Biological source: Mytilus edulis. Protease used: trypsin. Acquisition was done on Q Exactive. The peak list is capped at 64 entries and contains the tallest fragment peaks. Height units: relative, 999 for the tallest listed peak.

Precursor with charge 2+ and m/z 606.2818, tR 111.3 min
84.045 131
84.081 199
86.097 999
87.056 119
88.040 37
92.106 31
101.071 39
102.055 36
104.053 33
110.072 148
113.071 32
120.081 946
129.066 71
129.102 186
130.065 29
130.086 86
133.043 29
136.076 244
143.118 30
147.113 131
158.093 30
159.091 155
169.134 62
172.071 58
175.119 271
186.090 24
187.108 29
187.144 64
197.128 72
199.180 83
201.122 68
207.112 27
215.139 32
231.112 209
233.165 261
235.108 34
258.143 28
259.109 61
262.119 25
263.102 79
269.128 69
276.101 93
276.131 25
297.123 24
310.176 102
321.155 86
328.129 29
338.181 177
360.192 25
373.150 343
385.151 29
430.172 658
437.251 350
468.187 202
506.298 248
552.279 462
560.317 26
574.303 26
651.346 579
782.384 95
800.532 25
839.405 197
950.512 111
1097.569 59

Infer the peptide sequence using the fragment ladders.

The precursor, m/z 606.2818 with charge state 2+, has neutral mass 1210.549 Da.

Stepping through the y ions from the C-terminus, beginning from water plus a proton (19.018):
y1 175.119: +156.101 = R
y2 338.181: +163.062 = Y
y3 437.251: +99.070 = V
y4 552.279: +115.028 = D
y5 651.346: +99.067 = V
y6 782.384: +131.038 = M
y7 839.405: +57.021 = G
Subtract the last y ion from the whole peptide (MH+): 372.15 = a mass that would fit W + W

b series read N-terminus first; origin at a proton (1.007):
b2 259.109: +258.102 = a mass that would fit E + E
b3 373.150: +114.041 = N
b4 430.172: +57.022 = G

That gives <258.102>NGMVDVYR; these steps do not settle the rest.

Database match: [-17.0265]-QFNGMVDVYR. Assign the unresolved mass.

The gap of 258.102 is [-17.0265]-QF, calculated 258.100.
Peptide mass: 1210.544 Da (calculated).

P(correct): 99%
Peaks accounted for:
175.119,y1
338.181,y2
437.251,y3
552.279,y4
651.346,y5
782.384,y6
839.405,y7
259.109,b2
373.150,b3
430.172,b4
158.093,y1-17
321.155,y2-17
84.045,a1
231.112,a2
172.071,int NG
262.119,int FN
87.056,N immonium
88.040,D immonium
101.071,Q immonium
104.053,M immonium
120.081,F immonium
136.076,Y immonium